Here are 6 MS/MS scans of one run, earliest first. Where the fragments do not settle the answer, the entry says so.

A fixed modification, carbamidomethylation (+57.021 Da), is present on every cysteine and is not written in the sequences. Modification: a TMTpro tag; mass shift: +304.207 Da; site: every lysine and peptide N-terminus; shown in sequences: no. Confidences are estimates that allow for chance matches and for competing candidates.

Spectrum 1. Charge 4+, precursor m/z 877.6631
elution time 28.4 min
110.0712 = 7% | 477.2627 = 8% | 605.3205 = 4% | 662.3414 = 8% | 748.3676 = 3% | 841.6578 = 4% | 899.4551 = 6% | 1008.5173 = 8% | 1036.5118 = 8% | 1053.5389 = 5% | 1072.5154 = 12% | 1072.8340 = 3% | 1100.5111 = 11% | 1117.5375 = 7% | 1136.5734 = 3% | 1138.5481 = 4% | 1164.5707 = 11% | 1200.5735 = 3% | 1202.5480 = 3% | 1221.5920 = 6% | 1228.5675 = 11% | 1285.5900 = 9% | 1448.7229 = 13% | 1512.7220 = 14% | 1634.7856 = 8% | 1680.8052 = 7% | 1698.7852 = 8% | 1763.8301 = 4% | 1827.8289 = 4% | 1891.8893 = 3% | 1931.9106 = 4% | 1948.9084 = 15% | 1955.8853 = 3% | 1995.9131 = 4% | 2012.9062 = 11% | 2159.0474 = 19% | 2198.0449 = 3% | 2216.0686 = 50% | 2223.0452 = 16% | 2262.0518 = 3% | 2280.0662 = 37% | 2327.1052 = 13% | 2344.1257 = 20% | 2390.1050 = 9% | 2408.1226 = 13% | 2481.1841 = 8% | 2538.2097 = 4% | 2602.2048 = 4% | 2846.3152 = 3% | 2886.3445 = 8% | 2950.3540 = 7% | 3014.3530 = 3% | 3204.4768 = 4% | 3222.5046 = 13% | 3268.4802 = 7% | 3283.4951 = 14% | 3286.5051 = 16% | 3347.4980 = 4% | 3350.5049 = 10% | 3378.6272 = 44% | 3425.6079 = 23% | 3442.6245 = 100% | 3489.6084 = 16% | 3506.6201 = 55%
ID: GDQGPM(+15.99)GHQGPIGQEGEPGRP(+15.99)GSP(+15.99)GLP(+15.99)GM(+15.99)P(+15.99)GR [35%]
Fragment annotation:
110.0712 = 7% (imm(H)) | 477.2627 = 8% (b2) | 605.3205 = 4% (b3) | 662.3414 = 8% (b4) | 748.3676 = 3% (b12²⁺) | 841.6578 = 4% (unknown) | 899.4551 = 6% (b7-CH4SO) | 1008.5173 = 8% (unknown) | 1036.5118 = 8% (b8-CH4SO) | 1053.5389 = 5% (unknown) | 1072.5154 = 12% (a8) | 1072.8340 = 3% (unknown) | 1100.5111 = 11% (b8) | 1117.5375 = 7% (unknown) | 1136.5734 = 3% (unknown) | 1138.5481 = 4% (y12-CH4SO) | 1164.5707 = 11% (b9-CH4SO) | 1200.5735 = 3% (a9) | 1202.5480 = 3% (y12) | 1221.5920 = 6% (b10-CH4SO) | 1228.5675 = 11% (b9) | 1285.5900 = 9% (b10) | 1448.7229 = 13% (y15-CH4SO) | 1512.7220 = 14% (y15) | 1634.7856 = 8% (y17-CH4SO) | 1680.8052 = 7% (b14) | 1698.7852 = 8% (y17) | 1763.8301 = 4% (y18-CH4SO) | 1827.8289 = 4% (y18) | 1891.8893 = 3% (y19-CH4SO) | 1931.9106 = 4% (b17-CH4SO) | 1948.9084 = 15% (y20-CH4SO) | 1955.8853 = 3% (y19) | 1995.9131 = 4% (b17) | 2012.9062 = 11% (y20) | 2159.0474 = 19% (y22-CH4SO) | 2198.0449 = 3% (unknown) | 2216.0686 = 50% (y23-CH4SO) | 2223.0452 = 16% (y22) | 2262.0518 = 3% (y23-H2O) | 2280.0662 = 37% (y23) | 2327.1052 = 13% (unknown) | 2344.1257 = 20% (y24-CH4SO) | 2390.1050 = 9% (y24-H2O) | 2408.1226 = 13% (y24) | 2481.1841 = 8% (y25-CH4SO) | 2538.2097 = 4% (y26-CH4SO) | 2602.2048 = 4% (y26) | 2846.3152 = 3% (unknown) | 2886.3445 = 8% (unknown) | 2950.3540 = 7% (unknown) | 3014.3530 = 3% (y30-NH3) | 3204.4768 = 4% (unknown) | 3222.5046 = 13% (unknown) | 3268.4802 = 7% (unknown) | 3283.4951 = 14% (unknown) | 3286.5051 = 16% (unknown) | 3347.4980 = 4% (unknown) | 3350.5049 = 10% (unknown) | 3378.6272 = 44% (unknown) | 3425.6079 = 23% (unknown) | 3442.6245 = 100% (unknown) | 3489.6084 = 16% (unknown) | 3506.6201 = 55% (unknown)

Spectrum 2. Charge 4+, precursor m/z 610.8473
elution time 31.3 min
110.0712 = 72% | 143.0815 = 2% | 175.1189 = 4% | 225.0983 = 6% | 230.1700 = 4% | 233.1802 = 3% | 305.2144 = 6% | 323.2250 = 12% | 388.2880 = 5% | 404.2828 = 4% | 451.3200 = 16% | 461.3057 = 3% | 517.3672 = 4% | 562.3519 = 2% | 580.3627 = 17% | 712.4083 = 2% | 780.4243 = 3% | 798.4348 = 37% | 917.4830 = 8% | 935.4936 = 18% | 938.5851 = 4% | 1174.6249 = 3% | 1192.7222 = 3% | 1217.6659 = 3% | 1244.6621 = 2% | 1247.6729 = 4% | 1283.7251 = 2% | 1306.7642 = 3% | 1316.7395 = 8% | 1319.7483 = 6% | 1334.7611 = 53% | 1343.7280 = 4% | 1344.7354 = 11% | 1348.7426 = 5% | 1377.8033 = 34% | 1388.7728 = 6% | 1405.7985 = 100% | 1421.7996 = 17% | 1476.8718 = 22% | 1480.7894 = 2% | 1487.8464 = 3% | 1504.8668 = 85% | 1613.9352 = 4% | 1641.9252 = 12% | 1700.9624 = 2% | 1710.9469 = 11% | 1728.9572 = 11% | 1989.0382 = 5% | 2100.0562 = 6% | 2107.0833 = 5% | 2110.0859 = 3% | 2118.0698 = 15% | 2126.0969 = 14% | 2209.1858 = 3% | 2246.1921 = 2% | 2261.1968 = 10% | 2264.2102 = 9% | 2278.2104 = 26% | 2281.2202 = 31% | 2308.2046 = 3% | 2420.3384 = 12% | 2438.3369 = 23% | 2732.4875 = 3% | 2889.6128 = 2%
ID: VLHQRPNANAVHSMEK isolated at M+1 [99%]
Backbone bonds with an ion: 10 of 15
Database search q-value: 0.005
From protein: Histone deacetylase 4 (Hdac4, Q99P99)
Fragment annotation:
110.0712 = 72% (imm(H)) | 143.0815 = 2% (unknown) | 175.1189 = 4% (unknown) | 225.0983 = 6% (internal HS) | 230.1700 = 4% (unknown) | 233.1802 = 3% (unknown) | 305.2144 = 6% (intact tag) | 323.2250 = 12% (unknown) | 388.2880 = 5% (unknown) | 404.2828 = 4% (b1) | 451.3200 = 16% (y1) | 461.3057 = 3% (unknown) | 517.3672 = 4% (b2) | 562.3519 = 2% (y2-H2O) | 580.3627 = 17% (y2) | 712.4083 = 2% (unknown) | 780.4243 = 3% (y4-H2O) | 798.4348 = 37% (y4) | 917.4830 = 8% (y5-H2O) | 935.4936 = 18% (y5) | 938.5851 = 4% (b5) | 1174.6249 = 3% (unknown) | 1192.7222 = 3% (unknown) | 1217.6659 = 3% (unknown) | 1244.6621 = 2% (unknown) | 1247.6729 = 4% (unknown) | 1283.7251 = 2% (unknown) | 1306.7642 = 3% (a9) | 1316.7395 = 8% (b9-H2O) | 1319.7483 = 6% (unknown) | 1334.7611 = 53% (b9) | 1343.7280 = 4% (unknown) | 1344.7354 = 11% (unknown) | 1348.7426 = 5% (unknown) | 1377.8033 = 34% (a10) | 1388.7728 = 6% (b10-NH3) | 1405.7985 = 100% (b10) | 1421.7996 = 17% (unknown) | 1476.8718 = 22% (a11) | 1480.7894 = 2% (unknown) | 1487.8464 = 3% (b11-NH3) | 1504.8668 = 85% (b11) | 1613.9352 = 4% (a12) | 1641.9252 = 12% (b12) | 1700.9624 = 2% (a13) | 1710.9469 = 11% (b13-H2O) | 1728.9572 = 11% (b13) | 1989.0382 = 5% (b15) | 2100.0562 = 6% (unknown) | 2107.0833 = 5% (unknown) | 2110.0859 = 3% (unknown) | 2118.0698 = 15% (unknown) | 2126.0969 = 14% (unknown) | 2209.1858 = 3% (unknown) | 2246.1921 = 2% (unknown) | 2261.1968 = 10% (unknown) | 2264.2102 = 9% (unknown) | 2278.2104 = 26% (unknown) | 2281.2202 = 31% (unknown) | 2308.2046 = 3% (unknown) | 2420.3384 = 12% (unknown) | 2438.3369 = 23% (unknown) | 2732.4875 = 3% (unknown) | 2889.6128 = 2% (unknown)

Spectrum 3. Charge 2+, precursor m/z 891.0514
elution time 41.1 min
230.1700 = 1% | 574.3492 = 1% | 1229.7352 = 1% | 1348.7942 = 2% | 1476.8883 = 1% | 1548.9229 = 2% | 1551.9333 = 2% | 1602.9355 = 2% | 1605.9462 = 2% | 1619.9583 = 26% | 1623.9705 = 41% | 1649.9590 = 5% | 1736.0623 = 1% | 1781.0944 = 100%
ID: KLVEETK, carrying a sodium ion in place of a proton (+21.982 Da) at an undetermined site [40%]
Fragment annotation:
230.1700 = 1% (unknown) | 574.3492 = 1% (unknown) | 1229.7352 = 1% (b5) | 1348.7942 = 2% (unknown) | 1476.8883 = 1% (unknown) | 1548.9229 = 2% (unknown) | 1551.9333 = 2% (unknown) | 1602.9355 = 2% (unknown) | 1605.9462 = 2% (unknown) | 1619.9583 = 26% (unknown) | 1623.9705 = 41% (unknown) | 1649.9590 = 5% (unknown) | 1736.0623 = 1% (unknown) | 1781.0944 = 100% (precursor)

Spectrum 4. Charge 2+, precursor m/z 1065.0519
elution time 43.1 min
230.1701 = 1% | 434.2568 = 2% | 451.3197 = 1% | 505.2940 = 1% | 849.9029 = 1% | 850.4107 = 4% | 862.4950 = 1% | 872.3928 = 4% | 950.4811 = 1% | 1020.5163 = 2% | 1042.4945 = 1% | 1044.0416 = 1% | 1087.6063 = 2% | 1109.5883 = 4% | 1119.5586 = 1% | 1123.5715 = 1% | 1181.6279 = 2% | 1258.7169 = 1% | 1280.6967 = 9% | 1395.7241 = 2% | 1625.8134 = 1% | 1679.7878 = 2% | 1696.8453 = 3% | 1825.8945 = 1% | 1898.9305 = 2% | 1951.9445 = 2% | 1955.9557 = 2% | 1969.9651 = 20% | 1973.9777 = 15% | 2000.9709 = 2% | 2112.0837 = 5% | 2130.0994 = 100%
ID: EATEDVAPQGPAGEK with a sodium ion in place of a proton (+21.982 Da); the site is not settled [40%]
Fragment annotation:
230.1701 = 1% (unknown) | 434.2568 = 2% (b1) | 451.3197 = 1% (y1) | 505.2940 = 1% (b2) | 849.9029 = 1% (unknown) | 850.4107 = 4% (b5) | 862.4950 = 1% (unknown) | 872.3928 = 4% (unknown) | 950.4811 = 1% (unknown) | 1020.5163 = 2% (b7) | 1042.4945 = 1% (unknown) | 1044.0416 = 1% (unknown) | 1087.6063 = 2% (unknown) | 1109.5883 = 4% (y8) | 1119.5586 = 1% (unknown) | 1123.5715 = 1% (unknown) | 1181.6279 = 2% (unknown) | 1258.7169 = 1% (unknown) | 1280.6967 = 9% (unknown) | 1395.7241 = 2% (unknown) | 1625.8134 = 1% (unknown) | 1679.7878 = 2% (unknown) | 1696.8453 = 3% (unknown) | 1825.8945 = 1% (unknown) | 1898.9305 = 2% (unknown) | 1951.9445 = 2% (unknown) | 1955.9557 = 2% (unknown) | 1969.9651 = 20% (unknown) | 1973.9777 = 15% (unknown) | 2000.9709 = 2% (unknown) | 2112.0837 = 5% (unknown) | 2130.0994 = 100% (unknown)

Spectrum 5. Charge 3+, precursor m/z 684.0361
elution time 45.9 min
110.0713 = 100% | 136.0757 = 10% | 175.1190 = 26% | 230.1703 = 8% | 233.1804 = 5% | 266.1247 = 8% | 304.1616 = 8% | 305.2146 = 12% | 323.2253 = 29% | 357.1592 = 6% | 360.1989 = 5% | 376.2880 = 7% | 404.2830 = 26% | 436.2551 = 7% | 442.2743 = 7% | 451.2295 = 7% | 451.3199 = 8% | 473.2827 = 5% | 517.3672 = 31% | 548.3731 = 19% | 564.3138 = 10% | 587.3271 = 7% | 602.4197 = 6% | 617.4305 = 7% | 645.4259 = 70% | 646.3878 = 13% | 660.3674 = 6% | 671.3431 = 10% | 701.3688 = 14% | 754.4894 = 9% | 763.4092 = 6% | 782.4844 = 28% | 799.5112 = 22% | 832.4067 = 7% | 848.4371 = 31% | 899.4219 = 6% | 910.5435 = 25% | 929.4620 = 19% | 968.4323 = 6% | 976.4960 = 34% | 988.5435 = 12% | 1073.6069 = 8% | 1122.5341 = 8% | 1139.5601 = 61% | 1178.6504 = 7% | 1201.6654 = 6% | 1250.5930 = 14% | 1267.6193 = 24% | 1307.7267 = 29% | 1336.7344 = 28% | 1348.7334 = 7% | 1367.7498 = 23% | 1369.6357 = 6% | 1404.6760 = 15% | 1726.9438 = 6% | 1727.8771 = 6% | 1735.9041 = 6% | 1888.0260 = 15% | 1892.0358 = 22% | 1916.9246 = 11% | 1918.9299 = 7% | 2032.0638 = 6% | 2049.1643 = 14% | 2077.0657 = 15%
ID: VIQHQYQFNNLGQR isolated at M+1 [99%]
Backbone bonds with an ion: 12 of 13
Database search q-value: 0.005
Fragment annotation:
110.0713 = 100% (imm(H)) | 136.0757 = 10% (imm(Y)) | 175.1190 = 26% (y1) | 230.1703 = 8% (unknown) | 233.1804 = 5% (unknown) | 266.1247 = 8% (internal QH) | 304.1616 = 8% (unknown) | 305.2146 = 12% (intact tag) | 323.2253 = 29% (unknown) | 357.1592 = 6% (unknown) | 360.1989 = 5% (y3) | 376.2880 = 7% (a1) | 404.2830 = 26% (b1) | 436.2551 = 7% (unknown) | 442.2743 = 7% (unknown) | 451.2295 = 7% (unknown) | 451.3199 = 8% (unknown) | 473.2827 = 5% (y4) | 517.3672 = 31% (b2) | 548.3731 = 19% (unknown) | 564.3138 = 10% (unknown) | 587.3271 = 7% (y5) | 602.4197 = 6% (unknown) | 617.4305 = 7% (a3) | 645.4259 = 70% (b3) | 646.3878 = 13% (unknown) | 660.3674 = 6% (unknown) | 671.3431 = 10% (unknown) | 701.3688 = 14% (y6) | 754.4894 = 9% (a4) | 763.4092 = 6% (unknown) | 782.4844 = 28% (b4) | 799.5112 = 22% (unknown) | 832.4067 = 7% (unknown) | 848.4371 = 31% (y7) | 899.4219 = 6% (unknown) | 910.5435 = 25% (b5) | 929.4620 = 19% (unknown) | 968.4323 = 6% (unknown) | 976.4960 = 34% (y8) | 988.5435 = 12% (unknown) | 1073.6069 = 8% (b6) | 1122.5341 = 8% (y9-NH3) | 1139.5601 = 61% (y9) | 1178.6504 = 7% (unknown) | 1201.6654 = 6% (b7) | 1250.5930 = 14% (y10-NH3) | 1267.6193 = 24% (y10) | 1307.7267 = 29% (unknown) | 1336.7344 = 28% (unknown) | 1348.7334 = 7% (b8) | 1367.7498 = 23% (unknown) | 1369.6357 = 6% (unknown) | 1404.6760 = 15% (y11) | 1726.9438 = 6% (unknown) | 1727.8771 = 6% (unknown) | 1735.9041 = 6% (unknown) | 1888.0260 = 15% (unknown) | 1892.0358 = 22% (unknown) | 1916.9246 = 11% (unknown) | 1918.9299 = 7% (unknown) | 2032.0638 = 6% (unknown) | 2049.1643 = 14% (unknown) | 2077.0657 = 15% (unknown)

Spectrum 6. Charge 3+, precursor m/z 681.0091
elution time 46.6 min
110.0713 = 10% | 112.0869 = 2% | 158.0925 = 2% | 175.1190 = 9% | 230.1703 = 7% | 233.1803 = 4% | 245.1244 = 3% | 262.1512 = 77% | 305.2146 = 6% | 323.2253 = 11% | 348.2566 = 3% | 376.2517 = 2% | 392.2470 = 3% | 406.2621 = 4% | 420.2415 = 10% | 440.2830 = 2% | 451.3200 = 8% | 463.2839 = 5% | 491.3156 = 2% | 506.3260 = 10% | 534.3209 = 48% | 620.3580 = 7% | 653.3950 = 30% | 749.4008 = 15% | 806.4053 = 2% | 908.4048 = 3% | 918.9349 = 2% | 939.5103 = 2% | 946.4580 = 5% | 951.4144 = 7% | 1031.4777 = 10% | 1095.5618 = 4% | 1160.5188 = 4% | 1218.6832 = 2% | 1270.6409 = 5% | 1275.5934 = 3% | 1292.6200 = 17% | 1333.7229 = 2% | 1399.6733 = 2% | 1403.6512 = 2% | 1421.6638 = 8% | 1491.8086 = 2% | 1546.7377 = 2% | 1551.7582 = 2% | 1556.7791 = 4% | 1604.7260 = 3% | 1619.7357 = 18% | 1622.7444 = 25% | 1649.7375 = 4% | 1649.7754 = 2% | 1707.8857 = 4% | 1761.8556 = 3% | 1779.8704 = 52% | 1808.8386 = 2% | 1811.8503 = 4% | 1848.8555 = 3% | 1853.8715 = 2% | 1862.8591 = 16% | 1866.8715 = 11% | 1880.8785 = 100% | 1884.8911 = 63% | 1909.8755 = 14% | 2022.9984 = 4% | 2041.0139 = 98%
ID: SVEEPVQPGGTGLSDSR with a sodium ion in place of a proton (+21.982 Da) (unlocalised) [40%]
Fragment annotation:
110.0713 = 10% (unknown) | 112.0869 = 2% (imm(R-NH3)) | 158.0925 = 2% (y1-NH3) | 175.1190 = 9% (y1) | 230.1703 = 7% (unknown) | 233.1803 = 4% (unknown) | 245.1244 = 3% (y2-NH3) | 262.1512 = 77% (y2) | 305.2146 = 6% (intact tag) | 323.2253 = 11% (unknown) | 348.2566 = 3% (unknown) | 376.2517 = 2% (unknown) | 392.2470 = 3% (b1) | 406.2621 = 4% (unknown) | 420.2415 = 10% (unknown) | 440.2830 = 2% (unknown) | 451.3200 = 8% (unknown) | 463.2839 = 5% (unknown) | 491.3156 = 2% (b2) | 506.3260 = 10% (unknown) | 534.3209 = 48% (unknown) | 620.3580 = 7% (b3) | 653.3950 = 30% (unknown) | 749.4008 = 15% (unknown) | 806.4053 = 2% (unknown) | 908.4048 = 3% (unknown) | 918.9349 = 2% (unknown) | 939.5103 = 2% (unknown) | 946.4580 = 5% (y10) | 951.4144 = 7% (unknown) | 1031.4777 = 10% (unknown) | 1095.5618 = 4% (b7) | 1160.5188 = 4% (unknown) | 1218.6832 = 2% (unknown) | 1270.6409 = 5% (y13) | 1275.5934 = 3% (unknown) | 1292.6200 = 17% (unknown) | 1333.7229 = 2% (unknown) | 1399.6733 = 2% (unknown) | 1403.6512 = 2% (y14-H2O) | 1421.6638 = 8% (y14) | 1491.8086 = 2% (unknown) | 1546.7377 = 2% (unknown) | 1551.7582 = 2% (unknown) | 1556.7791 = 4% (unknown) | 1604.7260 = 3% (unknown) | 1619.7357 = 18% (unknown) | 1622.7444 = 25% (unknown) | 1649.7375 = 4% (unknown) | 1649.7754 = 2% (y16) | 1707.8857 = 4% (unknown) | 1761.8556 = 3% (b15-H2O) | 1779.8704 = 52% (b15) | 1808.8386 = 2% (unknown) | 1811.8503 = 4% (unknown) | 1848.8555 = 3% (unknown) | 1853.8715 = 2% (unknown) | 1862.8591 = 16% (unknown) | 1866.8715 = 11% (unknown) | 1880.8785 = 100% (unknown) | 1884.8911 = 63% (unknown) | 1909.8755 = 14% (unknown) | 2022.9984 = 4% (unknown) | 2041.0139 = 98% (precursor)

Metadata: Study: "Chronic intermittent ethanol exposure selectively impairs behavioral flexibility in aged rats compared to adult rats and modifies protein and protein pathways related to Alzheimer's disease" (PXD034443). The sample originates from Rattus norvegicus. Cleavage enzyme: trypsin. Spectra from Q Exactive HF.